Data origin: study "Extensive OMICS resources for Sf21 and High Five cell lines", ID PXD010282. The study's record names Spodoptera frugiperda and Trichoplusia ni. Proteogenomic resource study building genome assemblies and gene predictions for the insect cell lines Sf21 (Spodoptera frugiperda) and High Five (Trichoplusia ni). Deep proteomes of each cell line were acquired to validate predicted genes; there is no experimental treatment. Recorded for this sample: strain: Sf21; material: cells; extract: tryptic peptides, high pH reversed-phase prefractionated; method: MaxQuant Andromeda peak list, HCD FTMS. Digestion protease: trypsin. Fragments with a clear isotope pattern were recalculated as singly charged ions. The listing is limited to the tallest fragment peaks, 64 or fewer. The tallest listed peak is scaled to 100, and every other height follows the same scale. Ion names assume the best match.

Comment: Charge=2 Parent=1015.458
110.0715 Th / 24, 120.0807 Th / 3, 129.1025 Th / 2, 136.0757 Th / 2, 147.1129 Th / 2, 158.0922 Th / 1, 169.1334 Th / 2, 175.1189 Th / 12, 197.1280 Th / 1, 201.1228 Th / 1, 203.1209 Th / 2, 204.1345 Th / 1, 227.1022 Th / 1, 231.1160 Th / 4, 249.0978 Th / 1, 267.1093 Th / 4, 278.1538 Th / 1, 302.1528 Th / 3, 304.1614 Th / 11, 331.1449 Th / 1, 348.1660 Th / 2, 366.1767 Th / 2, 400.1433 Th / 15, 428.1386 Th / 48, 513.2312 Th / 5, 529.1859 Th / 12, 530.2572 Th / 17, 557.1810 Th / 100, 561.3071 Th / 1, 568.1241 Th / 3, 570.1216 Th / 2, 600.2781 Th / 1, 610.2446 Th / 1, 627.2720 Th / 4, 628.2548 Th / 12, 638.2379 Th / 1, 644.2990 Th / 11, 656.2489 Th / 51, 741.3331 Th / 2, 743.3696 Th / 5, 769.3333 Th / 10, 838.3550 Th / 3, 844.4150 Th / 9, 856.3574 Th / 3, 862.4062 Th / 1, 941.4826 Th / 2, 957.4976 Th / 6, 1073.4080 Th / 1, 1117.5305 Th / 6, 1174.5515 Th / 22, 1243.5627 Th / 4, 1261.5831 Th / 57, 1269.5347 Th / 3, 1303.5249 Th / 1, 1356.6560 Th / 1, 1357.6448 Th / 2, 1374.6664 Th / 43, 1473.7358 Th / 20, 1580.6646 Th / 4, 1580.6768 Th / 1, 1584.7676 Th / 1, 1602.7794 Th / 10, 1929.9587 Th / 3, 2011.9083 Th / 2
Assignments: 175.1189 (y(1)), 304.1614 (y(2)), 530.2572 (y(4)), 644.2990 (y(5)), 743.3696 (y(6)), 844.4150 (y(7)), 957.4976 (y(8)), 1117.5305 (y(9)), 1174.5515 (y(10)), 1261.5831 (y(11)), 1374.6664 (y(12)), 1473.7358 (y(13)), 1602.7794 (y(14)), 428.1386 (b(3)), 557.1810 (b(4)), 656.2489 (b(5)), 769.3333 (b(6)), 856.3574 (b(7)), 1073.4080 (b(9)), 158.0922 (y(1)-NH3), 513.2312 (y(4)-NH3), 627.2720 (y(5)-NH3), 1243.5627 (y(11)-H2O), 1356.6560 (y(12)-H2O), 1357.6448 (y(12)-NH3), 1584.7676 (y(14)-H2O), 638.2379 (b(5)-H2O), 838.3550 (b(7)-H2O), 1269.5347 (b(11)-H2O), 1580.6768 (b(14)-NH3), 400.1433 (a(3)), 529.1859 (a(4)), 628.2548 (a(5)), 741.3331 (a(6)), 201.1228 (internal IS), 227.1022 (internal PE), 249.0978 (internal HE-H2O), 267.1093 (internal HE), 331.1449 (internal GC[Carbamidomethyl]L), 348.1660 (internal HEV-H2O), 366.1767 (internal HEV), 110.0715 (H immonium), 120.0807 (F immonium)
Candidate peptides:
* C[Pyro-carbamidomethyl]FHEVISGC[Carbamidomethyl]LTVNPEER (moderate)